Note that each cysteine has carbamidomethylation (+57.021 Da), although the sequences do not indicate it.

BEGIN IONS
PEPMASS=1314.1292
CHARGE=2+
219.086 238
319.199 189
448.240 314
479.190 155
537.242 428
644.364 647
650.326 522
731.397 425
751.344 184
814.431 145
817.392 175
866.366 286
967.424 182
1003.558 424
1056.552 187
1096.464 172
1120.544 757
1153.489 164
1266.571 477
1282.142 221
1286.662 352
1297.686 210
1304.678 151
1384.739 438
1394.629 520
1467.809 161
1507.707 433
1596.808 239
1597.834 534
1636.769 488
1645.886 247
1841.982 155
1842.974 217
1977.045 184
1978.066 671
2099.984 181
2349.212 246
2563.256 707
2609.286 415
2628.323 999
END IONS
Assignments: 319.199 y3 +ATK, 448.240 y4 +E, 644.364 y6 +PV, 731.397 y7 +S, 1120.544 y10 +EIM[+15.9949], 751.344 b6, 866.366 b7 +D, 967.424 b8 +T, 1096.464 b9 +E, 1153.489 b10 +G, 1266.571 b11 +L, 1394.629 b12 +Q, 1507.707 b13 +I, 1636.769 b14 +E, 814.431 y8-CH4SO, 1467.809 y14-CH4SO, 1282.142 p-CH4SO++, 479.190 PEHD internal
Candidate: [-17.0265]-QYLPEHDTEGLQIEIM[+15.9949]SPVEATK
Assignment confidence: confident
Bonds covered: 13 of 22 | Protein match: Isocitrate dehydrogenase [NADP] (icd2, A0ABY3ZAJ5) | Species: Streptomyces rimosus

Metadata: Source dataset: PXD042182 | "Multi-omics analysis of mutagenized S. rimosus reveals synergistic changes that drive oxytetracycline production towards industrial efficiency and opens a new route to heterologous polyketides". The sample was sourced from Streptomyces rimosus subsp. rimosus. Proteins were cut into peptides with trypsin. The experiment used Q Exactive HF as its mass spectrometer. Fragment m/z values are singly charged equivalents where a charge could be assigned, and as recorded otherwise.